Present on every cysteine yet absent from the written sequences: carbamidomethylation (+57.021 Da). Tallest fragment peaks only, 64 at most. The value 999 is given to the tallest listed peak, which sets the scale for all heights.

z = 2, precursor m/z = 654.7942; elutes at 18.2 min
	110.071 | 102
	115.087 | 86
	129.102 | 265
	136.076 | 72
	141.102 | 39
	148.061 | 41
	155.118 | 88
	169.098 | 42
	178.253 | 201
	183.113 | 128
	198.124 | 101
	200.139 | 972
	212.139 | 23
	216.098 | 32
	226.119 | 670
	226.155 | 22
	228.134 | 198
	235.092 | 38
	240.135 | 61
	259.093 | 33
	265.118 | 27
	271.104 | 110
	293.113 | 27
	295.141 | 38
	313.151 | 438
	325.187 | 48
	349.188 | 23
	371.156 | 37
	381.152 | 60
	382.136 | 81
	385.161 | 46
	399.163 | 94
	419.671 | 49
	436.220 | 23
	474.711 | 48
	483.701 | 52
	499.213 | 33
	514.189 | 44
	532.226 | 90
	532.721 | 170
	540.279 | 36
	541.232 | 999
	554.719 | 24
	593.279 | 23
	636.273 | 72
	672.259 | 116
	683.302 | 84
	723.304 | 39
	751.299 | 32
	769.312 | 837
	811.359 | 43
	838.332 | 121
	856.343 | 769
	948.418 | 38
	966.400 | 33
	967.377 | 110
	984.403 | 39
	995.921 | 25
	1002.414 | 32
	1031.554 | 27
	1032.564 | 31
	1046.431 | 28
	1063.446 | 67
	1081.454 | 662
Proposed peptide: NLPQSPGTDQHD - 0.99
Theoretical neutral mass: 1307.5742 Da
Intensity explained: 82%
Cleavages seen: 8 of 11
Protein: Band 4.1-like protein 5 (EPB41L5, Q9HCM4)
Position in protein: 432-443
Organism: Homo sapiens
Termini: one end was not made by the enzyme
Order taken from the database: N1-L2, G7-T8, H11-D12
Fragment matches: {"541.23": "y10++", "200.14": "a2", "769.31": "y7", "856.34": "y8", "226.12": "internal-PQ", "1081.45": "y10", "313.15": "internal-PQS", "228.13": "b2", "532.72": "y10-NH3++", "838.33": "y8-H2O", "672.26": "y6", "967.38": "y9-NH3", "271.10": "y2", "110.07": "H immonium", "198.12": "internal-PQ-CO", "399.16": "y3", "532.23": "y10-H2O++", "382.14": "y3-NH3", "636.27": "internal-PGTDQH", "1063.45": "y10-H2O", "381.15": "y3-H2O", "483.70": "y9-H2O++", "419.67": "y8-H2O++", "325.19": "b3", "385.16": "y7++", "514.19": "y4", "984.40": "y9", "295.14": "internal-PQS-H2O", "371.16": "internal-PGTD", "540.28": "b5", "499.21": "internal-PGTDQ", "966.40": "y9-H2O", "751.30": "y7-H2O", "216.10": "internal-QS", "436.22": "b4-NH3"}

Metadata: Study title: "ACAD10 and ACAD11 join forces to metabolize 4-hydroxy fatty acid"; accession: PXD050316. Sample origin: Homo sapiens. Recorded for this sample: material: cell lysate affinity pull-down; extract: anti-HA pull-down. Digestion of the proteins employed Glu-C. The mass spectrometer used was Orbitrap Fusion Lumos, with HCD as the fragmentation method.